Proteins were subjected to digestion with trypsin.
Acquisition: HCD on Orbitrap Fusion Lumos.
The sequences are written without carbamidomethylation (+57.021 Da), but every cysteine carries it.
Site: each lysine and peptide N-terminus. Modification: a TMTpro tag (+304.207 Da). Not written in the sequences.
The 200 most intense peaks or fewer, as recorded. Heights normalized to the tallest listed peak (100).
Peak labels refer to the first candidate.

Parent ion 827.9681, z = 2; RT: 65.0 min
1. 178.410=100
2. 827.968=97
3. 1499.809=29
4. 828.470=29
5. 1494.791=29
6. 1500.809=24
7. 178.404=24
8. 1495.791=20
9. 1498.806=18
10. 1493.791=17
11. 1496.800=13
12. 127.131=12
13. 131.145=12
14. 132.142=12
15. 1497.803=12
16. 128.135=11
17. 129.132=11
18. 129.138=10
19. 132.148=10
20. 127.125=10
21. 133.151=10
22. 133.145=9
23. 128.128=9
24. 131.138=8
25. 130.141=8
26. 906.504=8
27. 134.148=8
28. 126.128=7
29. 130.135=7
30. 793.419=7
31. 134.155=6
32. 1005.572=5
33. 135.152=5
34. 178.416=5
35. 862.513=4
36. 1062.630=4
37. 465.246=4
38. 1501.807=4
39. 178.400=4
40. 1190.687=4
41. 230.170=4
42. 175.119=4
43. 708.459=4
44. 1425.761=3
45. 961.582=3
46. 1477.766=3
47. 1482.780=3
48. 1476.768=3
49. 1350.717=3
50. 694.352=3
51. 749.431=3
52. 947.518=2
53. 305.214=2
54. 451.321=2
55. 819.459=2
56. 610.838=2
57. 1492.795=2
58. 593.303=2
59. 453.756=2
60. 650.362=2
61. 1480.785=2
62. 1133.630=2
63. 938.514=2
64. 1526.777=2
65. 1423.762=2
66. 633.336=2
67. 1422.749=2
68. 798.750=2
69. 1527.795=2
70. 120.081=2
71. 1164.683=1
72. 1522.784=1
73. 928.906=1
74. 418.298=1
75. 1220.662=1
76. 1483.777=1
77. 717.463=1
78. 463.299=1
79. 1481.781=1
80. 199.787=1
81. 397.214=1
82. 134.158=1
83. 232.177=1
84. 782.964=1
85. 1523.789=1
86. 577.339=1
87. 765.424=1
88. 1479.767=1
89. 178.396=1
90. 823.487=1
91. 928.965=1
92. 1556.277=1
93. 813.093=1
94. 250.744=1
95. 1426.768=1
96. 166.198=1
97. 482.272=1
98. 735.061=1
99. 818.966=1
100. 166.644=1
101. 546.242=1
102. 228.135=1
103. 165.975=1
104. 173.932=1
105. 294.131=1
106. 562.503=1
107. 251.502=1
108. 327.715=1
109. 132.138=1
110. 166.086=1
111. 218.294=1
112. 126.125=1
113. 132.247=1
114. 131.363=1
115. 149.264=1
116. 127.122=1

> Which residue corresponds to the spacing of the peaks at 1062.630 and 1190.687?
The two peaks differ by 128.057; this matches glutamine (Q), residue mass 128.059.

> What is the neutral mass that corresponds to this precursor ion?
Evaluating 2 × (m/z − 1.00728) gives 1653.922 Da.

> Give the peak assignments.
y1+ +R = 175.119; y5+ = 650.362; y6+ +V = 749.431; y7+ +I = 862.513; y8+ +V = 961.582; y9+ +T = 1062.630; y10+ +Q = 1190.687; b1+ +C = 465.246; b2+ +Q = 593.303; b3+ +T = 694.352; b4+ +V = 793.419; b5+ +I = 906.504; b6+ +V = 1005.572; b7+ +Q = 1133.630; b8+ +S = 1220.662; y5-NH3+ = 633.336; a4+ = 765.424; precursor-H2O++ = 818.966; precursor-NH3++ = 819.459; precursor++ = 827.968; immonium F = 120.081; whole tag = 305.214; tag reporter = 126.125; tag reporter = 126.128; tag reporter = 127.122; tag reporter = 127.125; tag reporter = 127.131; tag reporter = 128.128; tag reporter = 128.135; tag reporter = 129.132; tag reporter = 129.138; tag reporter = 130.135; tag reporter = 130.141; tag reporter = 131.138; tag reporter = 131.145; tag reporter = 132.138; tag reporter = 132.142; tag reporter = 132.148; tag reporter = 133.145; tag reporter = 133.151; tag reporter = 134.148; tag reporter = 134.155; tag reporter = 134.158; tag reporter = 135.152; precursor++ isotope = 828.470

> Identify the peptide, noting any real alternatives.
CQTVIVQSFLR (prob. 0.99)

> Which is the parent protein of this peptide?
PCI domain-containing protein 2 (PCID2, Q5JVF3), residues 83 to 93.

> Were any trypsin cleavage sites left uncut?
No missed cleavages.